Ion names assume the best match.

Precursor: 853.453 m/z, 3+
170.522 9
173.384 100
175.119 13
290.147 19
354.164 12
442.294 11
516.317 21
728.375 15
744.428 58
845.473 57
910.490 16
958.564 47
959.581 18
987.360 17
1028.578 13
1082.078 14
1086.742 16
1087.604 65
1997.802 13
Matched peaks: y1 = 175.119, y2 = 290.147, b3-H2O = 354.164, y4 = 516.317, b7 = 728.375, y6 = 744.428, y7 = 845.473, b9-H2O = 910.490, y8 = 958.564, y9 = 1087.604
Peptide candidates:
1. EELASVVSLVEESVELTDLLIDR | 90%
Modified residues: none; Formula: C111H188N26O42; Theoretical neutral mass: 2557.3374 Da; Backbone bonds with an ion: 8 of 22; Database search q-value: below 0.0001; From protein: ATP synthase subunit delta (atpD2, A0A0D8FWA4); Location: 27-49; Precursor neutral mass: 2557.337 Da; Stretches of unproven order: E1-V7, S8-V14, D18-L19

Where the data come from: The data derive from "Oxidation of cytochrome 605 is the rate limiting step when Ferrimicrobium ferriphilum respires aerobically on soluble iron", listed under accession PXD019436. The sample was taken from Ferrimicrobium acidiphilum DSM 19497. Sample details: strain: DSM 19497; material: cells. For digestion, trypsin was used. Instrument: Orbitrap Fusion (fragmentation by HCD).